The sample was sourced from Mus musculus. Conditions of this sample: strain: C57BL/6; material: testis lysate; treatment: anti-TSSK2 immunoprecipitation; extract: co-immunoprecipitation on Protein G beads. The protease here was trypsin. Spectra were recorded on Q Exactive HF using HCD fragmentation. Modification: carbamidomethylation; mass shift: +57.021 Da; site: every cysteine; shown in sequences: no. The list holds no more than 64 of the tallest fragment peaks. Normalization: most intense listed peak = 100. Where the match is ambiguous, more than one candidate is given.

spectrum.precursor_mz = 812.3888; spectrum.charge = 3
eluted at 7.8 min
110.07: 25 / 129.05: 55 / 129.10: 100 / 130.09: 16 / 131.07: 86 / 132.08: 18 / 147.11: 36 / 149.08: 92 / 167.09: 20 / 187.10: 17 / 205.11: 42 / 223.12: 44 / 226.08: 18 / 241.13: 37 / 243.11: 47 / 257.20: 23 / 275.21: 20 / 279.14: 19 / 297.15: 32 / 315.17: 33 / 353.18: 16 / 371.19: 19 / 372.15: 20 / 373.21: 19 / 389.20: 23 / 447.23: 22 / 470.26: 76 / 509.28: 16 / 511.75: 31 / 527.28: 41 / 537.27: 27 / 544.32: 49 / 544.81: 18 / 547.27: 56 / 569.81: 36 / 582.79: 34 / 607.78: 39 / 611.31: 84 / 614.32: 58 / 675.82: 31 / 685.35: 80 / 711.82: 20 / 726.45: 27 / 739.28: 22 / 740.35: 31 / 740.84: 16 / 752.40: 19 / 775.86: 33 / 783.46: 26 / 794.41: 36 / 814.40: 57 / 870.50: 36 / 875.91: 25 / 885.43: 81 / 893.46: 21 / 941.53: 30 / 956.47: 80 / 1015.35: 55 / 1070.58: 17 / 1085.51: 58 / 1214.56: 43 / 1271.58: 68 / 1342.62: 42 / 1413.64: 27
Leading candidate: KKNQEAGHEAAGEEAAEASGPPEK [firm]
Chemical formula: C100H159N31O40; Bond coverage: 16 of 23; Organism: Mus musculus; Precursor neutral mass: 2434.145 Da
Fragment annotation:
m/z 110.07: H immonium
m/z 129.10: b(2)(2+)
m/z 130.09: y(1)-NH3
m/z 147.11: y(1)
m/z 243.11: NQ internal
m/z 257.20: b(2)
m/z 372.15: NQE internal
m/z 373.21: y(3)
m/z 447.23: b(8)(2+)
m/z 470.26: y(4)
m/z 511.75: b(9)(2+)
m/z 527.28: y(5)
m/z 547.27: b(10)(2+)
m/z 582.79: b(11)(2+)
m/z 607.78: y(12)(2+)
m/z 611.31: b(12)(2+)
m/z 614.32: y(6)
m/z 675.82: b(13)(2+)
m/z 685.35: y(7)
m/z 740.35: b(14)(2+)
m/z 775.86: b(15)(2+)
m/z 814.40: y(8)
m/z 875.91: b(17)(2+)
m/z 885.43: y(9)
m/z 893.46: b(8)
m/z 956.47: y(10)
m/z 1085.51: y(11)
m/z 1214.56: y(12)
m/z 1271.58: y(13)
m/z 1342.62: y(14)
m/z 1413.64: y(15)